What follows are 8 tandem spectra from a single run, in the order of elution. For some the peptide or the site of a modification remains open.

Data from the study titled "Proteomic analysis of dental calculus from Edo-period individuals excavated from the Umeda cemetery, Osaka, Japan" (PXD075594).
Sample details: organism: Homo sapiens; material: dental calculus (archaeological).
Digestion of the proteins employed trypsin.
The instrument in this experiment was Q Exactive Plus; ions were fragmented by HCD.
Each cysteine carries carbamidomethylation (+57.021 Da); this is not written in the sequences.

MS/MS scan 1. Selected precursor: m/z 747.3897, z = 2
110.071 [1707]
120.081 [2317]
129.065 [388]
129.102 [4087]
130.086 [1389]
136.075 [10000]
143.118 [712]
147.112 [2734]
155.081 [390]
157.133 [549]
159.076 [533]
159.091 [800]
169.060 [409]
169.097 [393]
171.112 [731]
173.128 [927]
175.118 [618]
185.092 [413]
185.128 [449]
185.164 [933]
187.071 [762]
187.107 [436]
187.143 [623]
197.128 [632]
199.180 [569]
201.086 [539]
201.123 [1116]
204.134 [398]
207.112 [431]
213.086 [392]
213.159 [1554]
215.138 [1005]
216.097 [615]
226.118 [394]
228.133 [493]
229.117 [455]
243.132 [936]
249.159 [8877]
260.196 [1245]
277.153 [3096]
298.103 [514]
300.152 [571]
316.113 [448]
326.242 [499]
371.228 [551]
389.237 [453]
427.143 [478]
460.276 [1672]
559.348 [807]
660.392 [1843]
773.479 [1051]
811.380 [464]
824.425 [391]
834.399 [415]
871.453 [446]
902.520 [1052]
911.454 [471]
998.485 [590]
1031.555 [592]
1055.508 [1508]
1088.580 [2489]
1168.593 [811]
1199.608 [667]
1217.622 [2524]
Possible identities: no reliable match

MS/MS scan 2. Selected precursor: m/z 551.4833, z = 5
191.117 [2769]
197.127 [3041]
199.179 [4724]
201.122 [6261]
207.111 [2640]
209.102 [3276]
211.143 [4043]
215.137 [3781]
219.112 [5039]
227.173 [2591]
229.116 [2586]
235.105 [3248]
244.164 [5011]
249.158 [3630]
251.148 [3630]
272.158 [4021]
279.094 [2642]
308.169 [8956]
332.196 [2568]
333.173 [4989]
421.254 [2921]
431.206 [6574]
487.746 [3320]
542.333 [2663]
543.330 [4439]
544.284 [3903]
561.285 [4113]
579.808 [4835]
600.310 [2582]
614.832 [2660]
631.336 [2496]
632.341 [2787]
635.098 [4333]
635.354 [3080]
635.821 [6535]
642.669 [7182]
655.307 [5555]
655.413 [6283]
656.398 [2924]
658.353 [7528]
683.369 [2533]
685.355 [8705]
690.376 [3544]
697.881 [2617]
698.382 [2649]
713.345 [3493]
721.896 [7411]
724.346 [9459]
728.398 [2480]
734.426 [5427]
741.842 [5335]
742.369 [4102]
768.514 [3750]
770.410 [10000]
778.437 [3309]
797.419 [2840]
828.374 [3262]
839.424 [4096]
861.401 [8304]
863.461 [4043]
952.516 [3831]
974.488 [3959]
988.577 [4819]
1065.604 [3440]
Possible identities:
1) VAHIEYDPNRTAN[Deamidated]IALLHYIDGEK, probability 55%
2) VAHIEYDPN[Deamidated]RTANIALLHYIDGEK, probability 35%
Positional isomers that this scan does not fully resolve.
Fragment assignments, taking the likeliest candidate:
191.117 [2769] <unknown>
197.127 [3041] <unknown>
199.179 [4724] <unknown>
201.122 [6261] <unknown>
207.111 [2640] <unknown>
209.102 [3276] <unknown>
211.143 [4043] <unknown>
215.137 [3781] <unknown>
219.112 [5039] <unknown>
227.173 [2591] <unknown>
229.116 [2586] <unknown>
235.105 [3248] <unknown>
244.164 [5011] <unknown>
249.158 [3630] <unknown>
251.148 [3630] <unknown>
272.158 [4021] <unknown>
279.094 [2642] <unknown>
308.169 [8956] <b3>
332.196 [2568] <unknown>
333.173 [4989] <y3>
421.254 [2921] <b4>
431.206 [6574] <y7(2+)>
487.746 [3320] <y8(2+)>
542.333 [2663] <unknown>
543.330 [4439] <unknown>
544.284 [3903] <y9(2+)>
561.285 [4113] <y5>
579.808 [4835] <y10(2+)>
600.310 [2582] <unknown>
614.832 [2660] <unknown>
631.336 [2496] <unknown>
632.341 [2787] <unknown>
635.098 [4333] <unknown>
635.354 [3080] <unknown>
635.821 [6535] <unknown>
642.669 [7182] <y17(3+)>
655.307 [5555] <int. PNRTAN[Deamidated]>
655.413 [6283] <unknown>
656.398 [2924] <unknown>
658.353 [7528] <unknown>
683.369 [2533] <unknown>
685.355 [8705] <y12-NH3(2+)>
690.376 [3544] <unknown>
697.881 [2617] <unknown>
698.382 [2649] <unknown>
713.345 [3493] <b6>
721.896 [7411] <unknown>
724.346 [9459] <y6>
728.398 [2480] <unknown>
734.426 [5427] <unknown>
741.842 [5335] <b13(2+)>
742.369 [4102] <unknown>
768.514 [3750] <unknown>
770.410 [10000] <unknown>
778.437 [3309] <unknown>
797.419 [2840] <unknown>
828.374 [3262] <b7>
839.424 [4096] <unknown>
861.401 [8304] <y7>
863.461 [4043] <unknown>
952.516 [3831] <unknown>
974.488 [3959] <y8>
988.577 [4819] <unknown>
1065.604 [3440] <unknown>

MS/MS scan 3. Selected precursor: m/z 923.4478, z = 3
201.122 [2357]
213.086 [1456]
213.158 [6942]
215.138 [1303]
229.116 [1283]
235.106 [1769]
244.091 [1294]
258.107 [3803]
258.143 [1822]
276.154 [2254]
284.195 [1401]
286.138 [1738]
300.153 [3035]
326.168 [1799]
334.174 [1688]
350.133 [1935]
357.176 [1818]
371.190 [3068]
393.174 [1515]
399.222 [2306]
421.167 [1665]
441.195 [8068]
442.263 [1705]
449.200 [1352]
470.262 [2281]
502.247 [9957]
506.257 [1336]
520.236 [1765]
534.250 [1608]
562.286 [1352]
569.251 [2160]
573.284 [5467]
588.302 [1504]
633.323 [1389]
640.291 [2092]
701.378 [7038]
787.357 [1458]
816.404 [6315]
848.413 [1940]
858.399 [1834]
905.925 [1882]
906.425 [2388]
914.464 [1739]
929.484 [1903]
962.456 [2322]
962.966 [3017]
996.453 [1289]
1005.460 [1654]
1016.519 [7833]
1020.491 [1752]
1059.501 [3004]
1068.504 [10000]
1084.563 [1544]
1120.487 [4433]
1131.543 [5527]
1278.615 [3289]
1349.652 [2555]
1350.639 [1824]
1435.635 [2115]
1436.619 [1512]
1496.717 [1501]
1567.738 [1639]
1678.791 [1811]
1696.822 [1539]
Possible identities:
1) VLADAYPDLN[Deamidated]QAFAFDSIDKAPEEK, probability 85%
2) VLADAYPDLNQ[Deamidated]AFAFDSIDKAPEEK, probability 15%
Positional isomers that this scan does not fully resolve.
Fragment assignments, taking the likeliest candidate:
201.122 [2357] <int. SI>
213.086 [1456] <int. PD>
213.158 [6942] <b2>
215.138 [1303] <unknown>
229.116 [1283] <int. DL>
235.106 [1769] <int. AY>
244.091 [1294] <int. N[Deamidated]Q>
258.107 [3803] <int. ADA>
258.143 [1822] <y2-H2O>
276.154 [2254] <y2>
284.195 [1401] <b3>
286.138 [1738] <unknown>
300.153 [3035] <int. LAD>
326.168 [1799] <int. PDL>
334.174 [1688] <unknown>
350.133 [1935] <int. DAY>
357.176 [1818] <int. LN[Deamidated]Q>
371.190 [3068] <int. LADA>
393.174 [1515] <unknown>
399.222 [2306] <b4>
421.167 [1665] <int. ADAY>
441.195 [8068] <int. PDLN[Deamidated]>
442.263 [1705] <a5>
449.200 [1352] <unknown>
470.262 [2281] <b5>
502.247 [9957] <y4>
506.257 [1336] <unknown>
520.236 [1765] <unknown>
534.250 [1608] <unknown>
562.286 [1352] <unknown>
569.251 [2160] <int. PDLN[Deamidated]Q>
573.284 [5467] <y5>
588.302 [1504] <unknown>
633.323 [1389] <b6>
640.291 [2092] <int. PDLN[Deamidated]QA>
701.378 [7038] <y6>
787.357 [1458] <unknown>
816.404 [6315] <y7>
848.413 [1940] <y15(2+)>
858.399 [1834] <unknown>
905.925 [1882] <y16(2+)>
906.425 [2388] <y16(2+)+i>
914.464 [1739] <unknown>
929.484 [1903] <y8>
962.456 [2322] <y17(2+)>
962.966 [3017] <unknown>
996.453 [1289] <unknown>
1005.460 [1654] <unknown>
1016.519 [7833] <y9>
1020.491 [1752] <unknown>
1059.501 [3004] <y19-H2O(2+)>
1068.504 [10000] <y19(2+)>
1084.563 [1544] <unknown>
1120.487 [4433] <unknown>
1131.543 [5527] <y10>
1278.615 [3289] <y11>
1349.652 [2555] <y12>
1350.639 [1824] <unknown>
1435.635 [2115] <unknown>
1436.619 [1512] <unknown>
1496.717 [1501] <y13>
1567.738 [1639] <y14>
1678.791 [1811] <y15-NH3>
1696.822 [1539] <unknown>

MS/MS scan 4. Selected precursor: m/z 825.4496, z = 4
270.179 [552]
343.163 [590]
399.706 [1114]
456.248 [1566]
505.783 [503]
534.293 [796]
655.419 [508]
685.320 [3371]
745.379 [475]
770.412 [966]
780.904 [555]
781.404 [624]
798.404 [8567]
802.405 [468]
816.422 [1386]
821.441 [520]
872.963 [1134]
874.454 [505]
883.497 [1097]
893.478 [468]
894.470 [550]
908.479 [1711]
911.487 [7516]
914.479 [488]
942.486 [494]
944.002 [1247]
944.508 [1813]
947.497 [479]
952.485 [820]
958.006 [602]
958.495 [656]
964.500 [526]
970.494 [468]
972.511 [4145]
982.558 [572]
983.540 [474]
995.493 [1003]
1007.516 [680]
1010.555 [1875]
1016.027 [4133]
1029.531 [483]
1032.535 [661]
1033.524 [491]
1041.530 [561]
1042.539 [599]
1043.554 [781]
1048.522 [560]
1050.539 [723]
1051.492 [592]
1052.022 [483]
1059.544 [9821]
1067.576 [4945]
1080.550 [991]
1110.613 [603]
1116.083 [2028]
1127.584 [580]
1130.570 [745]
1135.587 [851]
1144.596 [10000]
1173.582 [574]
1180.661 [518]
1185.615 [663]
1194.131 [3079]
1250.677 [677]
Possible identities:
1) RAAAEEGLLVGISSGAALAAASELARRPEFEGK at M+1, probability 90%
Fragment assignments:
270.179 [552] <int. LVG>
343.163 [590] <b7(2+)>
399.706 [1114] <b8(2+)>
456.248 [1566] <b9(2+)>
505.783 [503] <b10(2+)>
534.293 [796] <b11(2+)>
655.419 [508] <unknown>
685.320 [3371] <b7>
745.379 [475] <y13(2+)>
770.412 [966] <a8>
780.904 [555] <y14(2+)>
781.404 [624] <y14(2+)+i>
798.404 [8567] <b8>
802.405 [468] <unknown>
816.422 [1386] <y15(2+)>
821.441 [520] <unknown>
872.963 [1134] <y16(2+)>
874.454 [505] <unknown>
883.497 [1097] <a9>
893.478 [468] <b9-H2O>
894.470 [550] <b9-NH3>
908.479 [1711] <y17(2+)>
911.487 [7516] <b9>
914.479 [488] <unknown>
942.486 [494] <unknown>
944.002 [1247] <y18(2+)>
944.508 [1813] <y18(2+)+i>
947.497 [479] <unknown>
952.485 [820] <unknown>
958.006 [602] <unknown>
958.495 [656] <unknown>
964.500 [526] <unknown>
970.494 [468] <unknown>
972.511 [4145] <y19(2+)>
982.558 [572] <a10>
983.540 [474] <unknown>
995.493 [1003] <unknown>
1007.516 [680] <y20-NH3(2+)>
1010.555 [1875] <b10>
1016.027 [4133] <y20(2+)>
1029.531 [483] <unknown>
1032.535 [661] <unknown>
1033.524 [491] <unknown>
1041.530 [561] <unknown>
1042.539 [599] <unknown>
1043.554 [781] <unknown>
1048.522 [560] <unknown>
1050.539 [723] <unknown>
1051.492 [592] <unknown>
1052.022 [483] <unknown>
1059.544 [9821] <y21(2+)>
1067.576 [4945] <b11>
1080.550 [991] <unknown>
1110.613 [603] <unknown>
1116.083 [2028] <y22(2+)>
1127.584 [580] <unknown>
1130.570 [745] <unknown>
1135.587 [851] <y23-H2O(2+)>
1144.596 [10000] <y23(2+)>
1173.582 [574] <unknown>
1180.661 [518] <b12>
1185.615 [663] <unknown>
1194.131 [3079] <y24(2+)>
1250.677 [677] <y25(2+)>

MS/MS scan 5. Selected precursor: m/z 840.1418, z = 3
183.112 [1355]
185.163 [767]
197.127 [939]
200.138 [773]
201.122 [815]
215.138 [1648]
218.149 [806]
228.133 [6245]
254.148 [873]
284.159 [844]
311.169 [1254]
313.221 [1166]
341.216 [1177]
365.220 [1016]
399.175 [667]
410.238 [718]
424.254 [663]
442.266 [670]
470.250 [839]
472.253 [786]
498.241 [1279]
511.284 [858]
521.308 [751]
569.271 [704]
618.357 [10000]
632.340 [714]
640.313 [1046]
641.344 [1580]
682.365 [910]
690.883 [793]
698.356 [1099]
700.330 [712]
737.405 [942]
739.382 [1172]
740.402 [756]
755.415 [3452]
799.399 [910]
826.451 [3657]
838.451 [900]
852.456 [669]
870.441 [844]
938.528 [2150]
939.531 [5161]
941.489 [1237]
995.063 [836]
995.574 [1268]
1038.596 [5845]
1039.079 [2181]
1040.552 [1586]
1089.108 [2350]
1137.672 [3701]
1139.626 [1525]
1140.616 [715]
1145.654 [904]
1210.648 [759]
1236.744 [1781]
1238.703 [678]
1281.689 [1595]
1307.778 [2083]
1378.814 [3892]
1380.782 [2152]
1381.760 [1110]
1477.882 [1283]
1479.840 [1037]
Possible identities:
1) AGVLTSLGFGHVAAVVVLAHPGVFAK at M+1, probability 90%
Fragment assignments:
183.112 [1355] <y3(2+)>
185.163 [767] <unknown>
197.127 [939] <int. LT-H2O>
200.138 [773] <a3>
201.122 [815] <y2-NH3>
215.138 [1648] <int. LT>
218.149 [806] <y2>
228.133 [6245] <b3>
254.148 [873] <int. PGV>
284.159 [844] <unknown>
311.169 [1254] <unknown>
313.221 [1166] <a4>
341.216 [1177] <b4>
365.220 [1016] <y3>
399.175 [667] <int. GFGH>
410.238 [718] <unknown>
424.254 [663] <b5-H2O>
442.266 [670] <b5>
470.250 [839] <unknown>
472.253 [786] <int. PGVFA>
498.241 [1279] <unknown>
511.284 [858] <b6-H2O>
521.308 [751] <y5>
569.271 [704] <unknown>
618.357 [10000] <y6>
632.340 [714] <b14-H2O(2+)>
640.313 [1046] <unknown>
641.344 [1580] <b14(2+)>
682.365 [910] <unknown>
690.883 [793] <b15(2+)>
698.356 [1099] <unknown>
700.330 [712] <unknown>
737.405 [942] <unknown>
739.382 [1172] <unknown>
740.402 [756] <unknown>
755.415 [3452] <y7>
799.399 [910] <unknown>
826.451 [3657] <y8>
838.451 [900] <unknown>
852.456 [669] <unknown>
870.441 [844] <unknown>
938.528 [2150] <y19(2+)>
939.531 [5161] <y9>
941.489 [1237] <unknown>
995.063 [836] <y20(2+)>
995.574 [1268] <unknown>
1038.596 [5845] <y10>
1039.079 [2181] <unknown>
1040.552 [1586] <b11>
1089.108 [2350] <y22(2+)>
1137.672 [3701] <y11>
1139.626 [1525] <b12>
1140.616 [715] <unknown>
1145.654 [904] <y23(2+)>
1210.648 [759] <b13>
1236.744 [1781] <y12>
1238.703 [678] <unknown>
1281.689 [1595] <b14>
1307.778 [2083] <y13>
1378.814 [3892] <y14>
1380.782 [2152] <unknown>
1381.760 [1110] <unknown>
1477.882 [1283] <y15>
1479.840 [1037] <b16>

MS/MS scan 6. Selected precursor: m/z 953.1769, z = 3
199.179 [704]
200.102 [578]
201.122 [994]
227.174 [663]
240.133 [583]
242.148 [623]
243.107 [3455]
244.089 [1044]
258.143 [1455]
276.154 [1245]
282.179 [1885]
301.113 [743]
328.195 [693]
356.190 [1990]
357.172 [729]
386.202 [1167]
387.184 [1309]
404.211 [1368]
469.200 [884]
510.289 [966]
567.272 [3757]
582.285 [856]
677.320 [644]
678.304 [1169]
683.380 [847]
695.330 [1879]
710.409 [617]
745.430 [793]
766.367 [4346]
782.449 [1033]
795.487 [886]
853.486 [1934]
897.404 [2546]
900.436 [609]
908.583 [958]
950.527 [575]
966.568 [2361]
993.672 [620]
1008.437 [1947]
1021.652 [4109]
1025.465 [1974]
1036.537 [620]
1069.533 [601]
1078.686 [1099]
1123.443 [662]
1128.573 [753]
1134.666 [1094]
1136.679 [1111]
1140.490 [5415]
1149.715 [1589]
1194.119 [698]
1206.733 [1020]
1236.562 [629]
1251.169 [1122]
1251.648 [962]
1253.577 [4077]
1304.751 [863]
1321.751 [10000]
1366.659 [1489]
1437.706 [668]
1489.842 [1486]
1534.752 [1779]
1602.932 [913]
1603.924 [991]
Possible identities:
1) NAGLLAVRILGAGDPALLDQMAQYQEK at M+2, probability 99%
Fragment assignments:
199.179 [704] <int. LL-CO>
200.102 [578] <int. AQ>
201.122 [994] <unknown>
227.174 [663] <int. LL>
240.133 [583] <unknown>
242.148 [623] <int. AGL>
243.107 [3455] <b3>
244.089 [1044] <int. DQ>
258.143 [1455] <y2-H2O>
276.154 [1245] <y2>
282.179 [1885] <int. PAL>
301.113 [743] <int. GAGD>
328.195 [693] <a4>
356.190 [1990] <b4>
357.172 [729] <int. LDQ>
386.202 [1167] <y3-H2O>
387.184 [1309] <y3-NH3>
404.211 [1368] <y3>
469.200 [884] <unknown>
510.289 [966] <int. PALLD>
567.272 [3757] <y4>
582.285 [856] <unknown>
677.320 [644] <y5-H2O>
678.304 [1169] <y5-NH3>
683.380 [847] <unknown>
695.330 [1879] <y5>
710.409 [617] <unknown>
745.430 [793] <b16(2+)>
766.367 [4346] <y6>
782.449 [1033] <unknown>
795.487 [886] <b8>
853.486 [1934] <unknown>
897.404 [2546] <y7>
900.436 [609] <unknown>
908.583 [958] <unknown>
950.527 [575] <unknown>
966.568 [2361] <unknown>
993.672 [620] <unknown>
1008.437 [1947] <y8-NH3>
1021.652 [4109] <b10>
1025.465 [1974] <y8>
1036.537 [620] <unknown>
1069.533 [601] <unknown>
1078.686 [1099] <b11>
1123.443 [662] <unknown>
1128.573 [753] <unknown>
1134.666 [1094] <unknown>
1136.679 [1111] <unknown>
1140.490 [5415] <y9>
1149.715 [1589] <b12>
1194.119 [698] <y22(2+)>
1206.733 [1020] <b13>
1236.562 [629] <y10-NH3>
1251.169 [1122] <unknown>
1251.648 [962] <unknown>
1253.577 [4077] <y10>
1304.751 [863] <b14-NH3>
1321.751 [10000] <b14>
1366.659 [1489] <y11>
1437.706 [668] <y12>
1489.842 [1486] <b16>
1534.752 [1779] <y13>
1602.932 [913] <b17>
1603.924 [991] <b17+i>

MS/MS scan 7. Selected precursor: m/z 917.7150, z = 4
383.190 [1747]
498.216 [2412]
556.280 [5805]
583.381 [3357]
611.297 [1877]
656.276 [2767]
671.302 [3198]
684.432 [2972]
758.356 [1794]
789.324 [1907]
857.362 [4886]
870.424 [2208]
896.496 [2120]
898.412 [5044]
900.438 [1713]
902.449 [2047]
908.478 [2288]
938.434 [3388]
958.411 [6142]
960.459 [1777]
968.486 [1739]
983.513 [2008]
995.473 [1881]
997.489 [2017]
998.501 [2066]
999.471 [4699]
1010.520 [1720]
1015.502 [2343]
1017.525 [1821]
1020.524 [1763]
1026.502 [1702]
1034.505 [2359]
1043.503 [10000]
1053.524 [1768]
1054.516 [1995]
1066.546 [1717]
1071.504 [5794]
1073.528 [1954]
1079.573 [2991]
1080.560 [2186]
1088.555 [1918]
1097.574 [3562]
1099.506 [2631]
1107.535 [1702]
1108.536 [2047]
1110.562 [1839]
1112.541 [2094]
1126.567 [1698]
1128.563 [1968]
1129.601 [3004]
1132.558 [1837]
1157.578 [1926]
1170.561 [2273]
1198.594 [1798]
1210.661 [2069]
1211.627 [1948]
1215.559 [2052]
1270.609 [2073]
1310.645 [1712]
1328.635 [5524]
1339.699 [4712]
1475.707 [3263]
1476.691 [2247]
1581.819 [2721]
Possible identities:
1) KVELITPDGGSIELEPLGDDIFGTVLTGEN[Deamidated]TGGGHK at M+1, probability 85%
Fragment assignments:
383.190 [1747] <int. PLGD>
498.216 [2412] <int. PLGDD>
556.280 [5805] <y6>
583.381 [3357] <b5>
611.297 [1877] <int. PLGDDI>
656.276 [2767] <unknown>
671.302 [3198] <y7>
684.432 [2972] <b6>
758.356 [1794] <unknown>
789.324 [1907] <unknown>
857.362 [4886] <y9>
870.424 [2208] <unknown>
896.496 [2120] <b8>
898.412 [5044] <unknown>
900.438 [1713] <unknown>
902.449 [2047] <unknown>
908.478 [2288] <unknown>
938.434 [3388] <y19(2+)>
958.411 [6142] <y10>
960.459 [1777] <unknown>
968.486 [1739] <unknown>
983.513 [2008] <unknown>
995.473 [1881] <unknown>
997.489 [2017] <unknown>
998.501 [2066] <unknown>
999.471 [4699] <unknown>
1010.520 [1720] <unknown>
1015.502 [2343] <unknown>
1017.525 [1821] <unknown>
1020.524 [1763] <unknown>
1026.502 [1702] <unknown>
1034.505 [2359] <y21-H2O(2+)>
1043.503 [10000] <y21(2+)>
1053.524 [1768] <unknown>
1054.516 [1995] <unknown>
1066.546 [1717] <unknown>
1071.504 [5794] <y11>
1073.528 [1954] <unknown>
1079.573 [2991] <b11-H2O>
1080.560 [2186] <b11-NH3>
1088.555 [1918] <unknown>
1097.574 [3562] <b11>
1099.506 [2631] <y22-NH3(2+)>
1107.535 [1702] <unknown>
1108.536 [2047] <unknown>
1110.562 [1839] <unknown>
1112.541 [2094] <unknown>
1126.567 [1698] <unknown>
1128.563 [1968] <unknown>
1129.601 [3004] <unknown>
1132.558 [1837] <unknown>
1157.578 [1926] <unknown>
1170.561 [2273] <y12>
1198.594 [1798] <b23(2+)>
1210.661 [2069] <b12>
1211.627 [1948] <unknown>
1215.559 [2052] <unknown>
1270.609 [2073] <unknown>
1310.645 [1712] <y14-H2O>
1328.635 [5524] <y14>
1339.699 [4712] <b13>
1475.707 [3263] <y15>
1476.691 [2247] <unknown>
1581.819 [2721] <b15>

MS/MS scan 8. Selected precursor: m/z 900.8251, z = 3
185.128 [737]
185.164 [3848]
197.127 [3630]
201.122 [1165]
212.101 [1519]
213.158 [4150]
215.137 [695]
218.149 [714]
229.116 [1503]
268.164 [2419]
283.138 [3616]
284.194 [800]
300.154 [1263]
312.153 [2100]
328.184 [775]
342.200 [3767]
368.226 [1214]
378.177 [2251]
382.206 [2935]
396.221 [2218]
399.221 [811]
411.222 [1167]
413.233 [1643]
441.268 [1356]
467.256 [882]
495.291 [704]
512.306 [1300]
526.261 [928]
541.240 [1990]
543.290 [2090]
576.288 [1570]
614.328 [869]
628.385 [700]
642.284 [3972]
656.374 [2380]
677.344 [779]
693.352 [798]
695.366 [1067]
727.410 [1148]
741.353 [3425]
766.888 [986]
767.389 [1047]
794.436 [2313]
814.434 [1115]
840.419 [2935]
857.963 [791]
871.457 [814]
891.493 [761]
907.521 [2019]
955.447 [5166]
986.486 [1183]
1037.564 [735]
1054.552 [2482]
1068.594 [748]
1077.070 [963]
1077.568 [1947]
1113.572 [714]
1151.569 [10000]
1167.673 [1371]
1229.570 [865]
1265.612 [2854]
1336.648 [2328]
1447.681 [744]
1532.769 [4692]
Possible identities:
1) LVEVAPNAIFLPVANPVDVVTYCAK at M+1, probability 99%
Fragment assignments:
185.128 [737] <int. AI>
185.164 [3848] <a2>
197.127 [3630] <int. PV>
201.122 [1165] <y2-NH3>
212.101 [1519] <int. PN>
213.158 [4150] <b2>
215.137 [695] <unknown>
218.149 [714] <y2>
229.116 [1503] <int. VE>
268.164 [2419] <int. VAP>
283.138 [3616] <int. APN>
284.194 [800] <unknown>
300.154 [1263] <int. EVA>
312.153 [2100] <int. PVD>
328.184 [775] <int. VEV>
342.200 [3767] <b3>
368.226 [1214] <unknown>
378.177 [2251] <y3>
382.206 [2935] <int. VAPN>
396.221 [2218] <int. PNAI>
399.221 [811] <int. VEVA>
411.222 [1167] <int. PVDV>
413.233 [1643] <unknown>
441.268 [1356] <b4>
467.256 [882] <unknown>
495.291 [704] <unknown>
512.306 [1300] <b5>
526.261 [928] <unknown>
541.240 [1990] <y4>
543.290 [2090] <int. PNAIF>
576.288 [1570] <y10(2+)>
614.328 [869] <unknown>
628.385 [700] <unknown>
642.284 [3972] <y5>
656.374 [2380] <int. PNAIFL>
677.344 [779] <unknown>
693.352 [798] <unknown>
695.366 [1067] <unknown>
727.410 [1148] <unknown>
741.353 [3425] <y6>
766.888 [986] <y14(2+)>
767.389 [1047] <y14(2+)+i>
794.436 [2313] <b8>
814.434 [1115] <unknown>
840.419 [2935] <y7>
857.963 [791] <unknown>
871.457 [814] <unknown>
891.493 [761] <unknown>
907.521 [2019] <b9>
955.447 [5166] <y8>
986.486 [1183] <unknown>
1037.564 [735] <b10-NH3>
1054.552 [2482] <unknown>
1068.594 [748] <unknown>
1077.070 [963] <unknown>
1077.568 [1947] <unknown>
1113.572 [714] <unknown>
1151.569 [10000] <y10>
1167.673 [1371] <b11>
1229.570 [865] <unknown>
1265.612 [2854] <y11>
1336.648 [2328] <y12>
1447.681 [744] <unknown>
1532.769 [4692] <y14>